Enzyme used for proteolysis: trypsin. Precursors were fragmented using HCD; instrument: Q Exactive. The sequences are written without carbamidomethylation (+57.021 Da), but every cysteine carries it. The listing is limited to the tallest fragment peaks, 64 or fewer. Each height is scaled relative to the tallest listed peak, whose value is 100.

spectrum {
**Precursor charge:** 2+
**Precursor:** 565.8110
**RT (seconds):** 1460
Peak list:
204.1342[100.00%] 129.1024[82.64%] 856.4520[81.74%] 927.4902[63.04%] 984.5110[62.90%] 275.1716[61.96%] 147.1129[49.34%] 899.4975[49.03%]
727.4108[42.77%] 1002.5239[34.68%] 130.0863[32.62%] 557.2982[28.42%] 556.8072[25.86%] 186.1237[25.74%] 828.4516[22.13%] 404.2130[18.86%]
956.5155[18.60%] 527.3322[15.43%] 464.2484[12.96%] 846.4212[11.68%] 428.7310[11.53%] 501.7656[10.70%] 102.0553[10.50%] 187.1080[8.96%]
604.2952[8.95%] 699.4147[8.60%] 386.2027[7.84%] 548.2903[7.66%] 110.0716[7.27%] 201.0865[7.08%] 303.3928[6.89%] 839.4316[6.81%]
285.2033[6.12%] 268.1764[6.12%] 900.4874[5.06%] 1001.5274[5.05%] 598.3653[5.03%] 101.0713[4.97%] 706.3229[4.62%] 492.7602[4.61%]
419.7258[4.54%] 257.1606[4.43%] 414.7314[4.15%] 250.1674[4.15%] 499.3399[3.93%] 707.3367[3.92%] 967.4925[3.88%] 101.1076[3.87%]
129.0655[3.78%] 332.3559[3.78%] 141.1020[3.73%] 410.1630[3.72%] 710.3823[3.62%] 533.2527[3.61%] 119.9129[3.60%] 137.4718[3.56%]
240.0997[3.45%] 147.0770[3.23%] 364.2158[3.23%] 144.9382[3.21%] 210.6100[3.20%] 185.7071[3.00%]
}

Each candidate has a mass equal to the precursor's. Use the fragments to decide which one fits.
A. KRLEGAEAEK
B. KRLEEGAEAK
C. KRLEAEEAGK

C
Count of matched b and y ions: 9 for A, 9 for B and 19 for C.

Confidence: almost certain
Annotation: int. AG-CO = 101.0713, a_1 = 101.1076, E immonium = 102.0553, int. AG = 129.0655, y_1-H2O = 129.1024, y_1-NH3 = 130.0863, y_1 = 147.1129, y_2-H2O = 186.1237, y_2-NH3 = 187.1080, int. EA = 201.0865, y_2 = 204.1342, y_3-H2O = 257.1606, b_2-NH3 = 268.1764, y_3 = 275.1716, b_2 = 285.2033, y_4-H2O = 386.2027, y_4 = 404.2130, b_7-H2O^2 = 419.7258, b_7^2 = 428.7310, b_8^2 = 464.2484, b_9^2 = 492.7602, y_9^2 = 501.7656, b_4 = 527.3322, y_5 = 533.2527, p-H2O^2 = 556.8072, p-NH3^2 = 557.2982, b_5 = 598.3653, y_6 = 604.2952, a_6 = 699.4147, b_6-NH3 = 710.3823, b_6 = 727.4108, b_7-NH3 = 839.4316, y_8 = 846.4212, b_7 = 856.4520, a_8 = 899.4975, b_8 = 927.4902, a_9 = 956.5155, b_9-NH3 = 967.4925, b_9 = 984.5110, y_9 = 1002.5239